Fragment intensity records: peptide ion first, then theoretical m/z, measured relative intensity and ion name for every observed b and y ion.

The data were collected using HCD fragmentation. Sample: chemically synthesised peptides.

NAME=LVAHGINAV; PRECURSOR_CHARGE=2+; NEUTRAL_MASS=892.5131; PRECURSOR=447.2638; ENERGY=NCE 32
M/Z	rel_int	Ion
705.404	100	b7
118.086	85	y1
478.277	51	b5
776.441	51	b8
591.361	50	b6
189.123	44	y2
421.256	25	b4
213.160	18	b2
681.368	16	y7
353.206	10	b7^2+
780.436	9	y8
610.331	5	y6
388.724	4	b8^2+
303.166	3	y3
390.722	3	y8^2+
416.250	3	y4
473.272	1	y5

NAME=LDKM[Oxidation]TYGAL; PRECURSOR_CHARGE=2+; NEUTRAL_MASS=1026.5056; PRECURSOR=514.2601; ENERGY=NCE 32
M/Z	rel_int	Ion
132.102	100	y1
203.139	35	y2
896.418	20	b8
914.429	19	y8
825.381	17	b7
799.402	16	y7
229.118	13	b2
605.296	11	b5
768.360	7	b6
260.160	6	y3
357.213	5	b3
504.249	5	b4
413.194	4	b7^2+
423.224	3	y4
448.713	3	b8^2+
671.307	2	y6
524.271	1	y5

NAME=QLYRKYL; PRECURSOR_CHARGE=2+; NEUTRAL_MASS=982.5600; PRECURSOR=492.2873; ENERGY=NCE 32
M/Z	rel_int	Ion
742.425	100	y5
426.740	66	b6^2+
855.509	22	y6
295.165	21	y2
689.409	21	b5
561.314	16	b4
132.102	15	y1
579.361	13	y4
852.473	7	b6
242.150	6	b2
423.260	6	y3
428.258	6	y6^2+
371.716	4	y5^2+

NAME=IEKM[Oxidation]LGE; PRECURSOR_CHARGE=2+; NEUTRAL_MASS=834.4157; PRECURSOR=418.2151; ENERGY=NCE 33
M/Z	rel_int	Ion
593.296	100	y5
722.339	89	y6
148.060	51	y1
205.082	46	y2
465.201	38	y4
243.134	34	b2
518.264	33	b4
371.229	14	b3
297.152	6	y5^2+
316.178	4	b5^2+

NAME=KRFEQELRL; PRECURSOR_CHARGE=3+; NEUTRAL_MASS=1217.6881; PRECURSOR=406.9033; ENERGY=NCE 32
M/Z	rel_int	Ion
401.287	100	y3
288.203	75	y2
530.330	73	y4
545.804	32	y8^2+
561.314	21	b4
658.388	20	y5
281.161	15	b4^2+
132.102	6	y1
285.203	4	b2
689.373	3	b5
787.431	3	y6
216.640	2	b3^2+
345.190	2	b5^2+
818.416	2	b6
934.499	2	y7
409.711	1	b6^2+

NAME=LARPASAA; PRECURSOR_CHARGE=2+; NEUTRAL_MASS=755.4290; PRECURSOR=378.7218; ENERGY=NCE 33
M/Z	rel_int	Ion
596.352	100	b6
667.389	44	b7
341.230	43	b3
643.352	37	y7
161.092	34	y2
509.319	29	b5
572.315	18	y6
255.163	6	b5^2+
185.128	5	b2
248.124	3	y3
298.679	3	b6^2+
438.282	3	b4

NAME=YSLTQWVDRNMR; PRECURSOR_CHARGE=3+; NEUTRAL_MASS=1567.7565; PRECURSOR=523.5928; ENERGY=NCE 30
M/Z	rel_int	Ion
703.354	100	y11^2+
659.838	78	y10^2+
603.296	47	y9^2+
552.772	11	y8^2+
251.103	9	b2
488.743	8	y7^2+
576.303	6	y4
288.655	5	y4^2+
175.119	3	y1
346.169	3	y5^2+
395.703	2	y6^2+
420.202	1	y3

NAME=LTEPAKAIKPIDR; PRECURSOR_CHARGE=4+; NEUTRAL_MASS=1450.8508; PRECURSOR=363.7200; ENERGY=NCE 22
M/Z	rel_int	Ion
554.846	100	y10^2+
446.930	45	y12^3+
370.233	29	y10^3+
500.283	15	y4
250.645	12	y4^2+
470.801	4	y8^2+
175.119	3	y1
215.139	3	b2
406.753	3	y7^2+
506.319	3	y9^2+
314.692	2	y5^2+
403.230	2	y3
413.247	2	y11^3+
628.378	2	y5
741.462	2	y6
812.499	2	y7
290.146	1	y2
619.367	1	y11^2+

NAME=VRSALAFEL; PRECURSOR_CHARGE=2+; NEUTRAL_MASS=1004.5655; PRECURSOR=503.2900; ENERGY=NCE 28
M/Z	rel_int	Ion
745.436	100	b7
598.367	83	b6
874.478	78	b8
132.102	37	y1
527.330	17	b5
261.145	8	y2
373.221	5	b7^2+
299.687	4	b6^2+
408.213	4	y3
414.246	2	b4
437.743	2	b8^2+